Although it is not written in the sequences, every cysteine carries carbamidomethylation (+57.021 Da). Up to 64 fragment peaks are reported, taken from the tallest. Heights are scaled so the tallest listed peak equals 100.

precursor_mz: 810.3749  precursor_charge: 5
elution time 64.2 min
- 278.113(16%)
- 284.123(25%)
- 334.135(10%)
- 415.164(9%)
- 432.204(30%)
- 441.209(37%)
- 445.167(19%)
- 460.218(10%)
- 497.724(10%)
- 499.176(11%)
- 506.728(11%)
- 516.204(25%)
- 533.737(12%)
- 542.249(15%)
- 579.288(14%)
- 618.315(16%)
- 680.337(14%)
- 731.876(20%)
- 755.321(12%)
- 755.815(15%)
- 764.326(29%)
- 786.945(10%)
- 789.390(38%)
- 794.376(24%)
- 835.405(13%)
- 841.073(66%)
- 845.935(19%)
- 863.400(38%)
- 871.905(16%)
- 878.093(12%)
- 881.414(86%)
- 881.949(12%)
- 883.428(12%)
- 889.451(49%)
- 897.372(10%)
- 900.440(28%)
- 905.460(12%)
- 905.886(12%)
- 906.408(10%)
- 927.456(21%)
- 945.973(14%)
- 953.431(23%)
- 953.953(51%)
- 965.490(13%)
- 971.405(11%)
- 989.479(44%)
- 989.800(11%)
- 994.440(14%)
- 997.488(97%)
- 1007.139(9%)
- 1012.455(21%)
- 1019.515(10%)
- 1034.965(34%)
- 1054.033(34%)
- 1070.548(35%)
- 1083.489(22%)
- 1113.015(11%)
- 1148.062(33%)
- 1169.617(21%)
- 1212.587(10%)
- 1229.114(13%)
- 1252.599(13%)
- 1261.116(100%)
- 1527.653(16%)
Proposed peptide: ALHGEATNSMASDNQPEGMISESLDNLESMM(ox)PNKVRK, 50% or ALHGEATNSMASDNQPEGMISESLDNLESM(ox)MPNKVRK, 45%
The fragments leave the site open.
Taxon: Homo sapiens; Observed mass: 4046.838 Da
Labelled peaks (best match):
| m/z | ion |
|---|---|
| 618.315 | y10^2 |
| 731.876 | y12^2 |
| 789.390 | y13^2 |
| 845.935 | y14^2 |
| 889.451 | y15^2 |
| 997.488 | y17^2 |
| 1054.033 | y18^2 |
| 1148.062 | y20^2 |
| 1212.587 | y21^2 |
| 1261.116 | y22^2 |
| 841.073 | y22^3 |
| 579.288 | b6 |
| 680.337 | b7 |
| 794.376 | b8 |
| 881.414 | b9 |
| 441.209 | b9^2 |
| 1012.455 | b10 |
| 506.728 | b10^2 |
| 1083.489 | b11 |
| 542.249 | b11^2 |
| 1527.653 | b15 |
| 764.326 | b15^2 |
| 905.886 | b18^2 |
| 971.405 | b19^2 |
| 965.490 | y17-64^2 |
| 1229.114 | y22-64^2 |
| 1252.599 | y22-17^2 |
| 863.400 | b9-18 |
| 432.204 | b9-18^2 |
| 994.440 | b10-18 |
| 497.724 | b10-18^2 |
| 533.737 | b11-17^2 |
| 755.321 | b15-18^2 |
| 755.815 | b15-17^2 |
| 897.372 | b18-17^2 |
| 284.123 | internal PEG |
| 415.164 | internal PEGM |
| 445.167 | internal SDNQ |

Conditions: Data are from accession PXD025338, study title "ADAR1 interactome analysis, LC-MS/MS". Origin (species): Homo sapiens. The sample: strain: HEK-293T; material: cells. Digestion: trypsin. Spectra from Q Exactive, fragmentation method HCD.